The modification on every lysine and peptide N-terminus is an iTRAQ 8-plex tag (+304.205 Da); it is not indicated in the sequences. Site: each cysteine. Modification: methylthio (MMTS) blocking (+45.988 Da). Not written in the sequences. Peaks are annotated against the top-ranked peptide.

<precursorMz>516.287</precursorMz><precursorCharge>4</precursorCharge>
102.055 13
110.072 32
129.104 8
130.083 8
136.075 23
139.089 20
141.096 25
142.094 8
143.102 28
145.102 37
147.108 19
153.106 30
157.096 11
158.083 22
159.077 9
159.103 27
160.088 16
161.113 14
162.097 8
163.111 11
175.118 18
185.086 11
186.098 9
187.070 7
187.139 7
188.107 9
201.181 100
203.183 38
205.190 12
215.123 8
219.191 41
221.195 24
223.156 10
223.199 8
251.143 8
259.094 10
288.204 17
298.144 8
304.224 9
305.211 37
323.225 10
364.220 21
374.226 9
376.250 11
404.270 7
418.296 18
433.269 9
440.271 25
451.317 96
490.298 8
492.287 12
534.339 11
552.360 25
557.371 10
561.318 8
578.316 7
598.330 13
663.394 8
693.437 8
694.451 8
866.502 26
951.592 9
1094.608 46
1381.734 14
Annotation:
* 102.055 = immonium E
* 136.075 = immonium Y
* 305.211 = whole tag
* 418.296 = b1
* 451.317 = y1
* 490.298 = b5++
* 552.360 = y2
* 557.371 = b2-NH3
* 598.330 = b7++
* 663.394 = y3-H2O
* 866.502 = b4
* 1094.608 = b6
* 1381.734 = b9
Candidate: LRYEIDTGEETK (confidence 0.99)
Molecular formula: C76[13C]14H148N22[15N]2O30
Theoretical neutral mass: 2061.1204 Da
Explained intensity: 28%
Backbone bonds with an ion: 8 of 11
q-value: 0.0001
Protein's organism: Homo sapiens
Order taken from the database: R2-E4, G8-E9

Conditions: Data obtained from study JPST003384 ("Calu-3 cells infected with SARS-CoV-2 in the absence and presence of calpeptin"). Species: Homo sapiens. Recorded for this sample: strain: Calu-3; material: cells. The digest was prepared with trypsin. Acquisition was done on TripleTOF 5600.